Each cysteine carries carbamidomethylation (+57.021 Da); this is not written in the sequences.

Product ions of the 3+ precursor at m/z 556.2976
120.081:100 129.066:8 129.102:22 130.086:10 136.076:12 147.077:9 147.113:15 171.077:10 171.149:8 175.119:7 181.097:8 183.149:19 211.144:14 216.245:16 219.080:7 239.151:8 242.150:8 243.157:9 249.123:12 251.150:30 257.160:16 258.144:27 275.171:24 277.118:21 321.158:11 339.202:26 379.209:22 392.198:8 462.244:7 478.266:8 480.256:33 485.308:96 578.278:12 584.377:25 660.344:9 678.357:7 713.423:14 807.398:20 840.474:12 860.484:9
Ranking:
  LHQTPTEFEVPIQK - secure
PTMs: none; Elemental formula: C76H119N19O23; Precursor error: -1.0 ppm; Share of listed intensity explained: 81%; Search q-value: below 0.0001; Protein's organism: Echinococcus multilocularis; Neutral mass: 1665.871 Da
Assignments: 120.081 -> Imm-F, 129.102 -> y1-H2O, 130.086 -> y1-NH3, 147.113 -> y1, 183.149 -> internal-PI-CO, 211.144 -> internal-PI, 242.150 -> internal-IQ, 243.157 -> y4++, 249.123 -> internal-EF-CO, 251.150 -> b2, 257.160 -> y2-H2O, 258.144 -> y2-NH3, 275.171 -> y2, 277.118 -> internal-EF, 339.202 -> internal-PIQ, 379.209 -> b3, 462.244 -> b4-H2O, 480.256 -> b4, 485.308 -> y4, 584.377 -> y5, 660.344 -> b6-H2O, 678.357 -> b6, 713.423 -> y6, 807.398 -> b7, 860.484 -> y7

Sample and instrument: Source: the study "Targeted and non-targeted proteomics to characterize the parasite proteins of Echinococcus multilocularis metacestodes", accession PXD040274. Sample origin: Echinococcus multilocularis. Sample details: material: metacestode vesicle tissue; method: nanoLC C18, Q Exactive, data-dependent label-free. The proteins underwent trypsin digestion. Method used for fragmentation: HCD.